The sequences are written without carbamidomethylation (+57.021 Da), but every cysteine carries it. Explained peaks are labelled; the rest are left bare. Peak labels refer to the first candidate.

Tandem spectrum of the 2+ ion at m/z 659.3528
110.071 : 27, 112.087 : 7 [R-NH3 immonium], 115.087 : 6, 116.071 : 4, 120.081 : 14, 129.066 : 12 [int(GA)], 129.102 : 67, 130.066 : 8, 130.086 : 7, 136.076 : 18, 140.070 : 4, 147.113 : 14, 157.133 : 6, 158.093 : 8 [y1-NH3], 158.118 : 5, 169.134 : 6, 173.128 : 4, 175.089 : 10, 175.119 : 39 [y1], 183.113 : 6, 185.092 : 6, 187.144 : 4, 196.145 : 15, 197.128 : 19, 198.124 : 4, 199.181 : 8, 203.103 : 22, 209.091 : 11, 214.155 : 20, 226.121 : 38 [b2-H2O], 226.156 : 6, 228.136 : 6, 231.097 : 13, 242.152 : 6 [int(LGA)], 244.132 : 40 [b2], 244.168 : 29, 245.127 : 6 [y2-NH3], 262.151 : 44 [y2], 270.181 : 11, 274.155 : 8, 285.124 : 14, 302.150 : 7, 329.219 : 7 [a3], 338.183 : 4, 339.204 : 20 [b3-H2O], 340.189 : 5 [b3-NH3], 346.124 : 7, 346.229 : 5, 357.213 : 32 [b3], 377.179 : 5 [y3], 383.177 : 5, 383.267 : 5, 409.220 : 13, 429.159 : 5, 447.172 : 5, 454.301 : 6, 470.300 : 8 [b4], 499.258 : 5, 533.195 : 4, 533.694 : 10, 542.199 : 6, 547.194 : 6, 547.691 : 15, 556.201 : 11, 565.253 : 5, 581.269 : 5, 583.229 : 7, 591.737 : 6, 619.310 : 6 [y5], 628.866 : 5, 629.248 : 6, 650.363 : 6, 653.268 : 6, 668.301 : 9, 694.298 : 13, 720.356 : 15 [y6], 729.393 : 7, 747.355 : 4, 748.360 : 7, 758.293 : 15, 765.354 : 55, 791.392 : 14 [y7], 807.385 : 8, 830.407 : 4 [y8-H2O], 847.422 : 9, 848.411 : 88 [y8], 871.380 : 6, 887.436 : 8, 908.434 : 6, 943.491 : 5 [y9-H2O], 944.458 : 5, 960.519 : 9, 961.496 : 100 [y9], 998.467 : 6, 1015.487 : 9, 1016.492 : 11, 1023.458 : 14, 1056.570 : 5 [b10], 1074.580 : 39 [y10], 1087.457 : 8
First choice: DKILGATIEN(deam)SR [0.99]
Molecular formula: C55H96N16O21 | Monoisotopic mass: 1316.6936 Da | Error: -1.9 ppm | Share of listed intensity explained: 42% | Organism: Homo sapiens | Order taken from the database: D1-K2, I8-E9

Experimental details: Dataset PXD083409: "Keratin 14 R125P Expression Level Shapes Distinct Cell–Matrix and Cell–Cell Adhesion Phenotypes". The specimen is from Homo sapiens. Recorded for this sample: material: integrin adhesion complexes from keratinocytes; time: 72 h culture; extract: DTBP-crosslinked integrin adhesion complex isolation, in-gel trypsin digestion. Proteolysis was carried out with trypsin. Acquisition instrument: Q Exactive HF.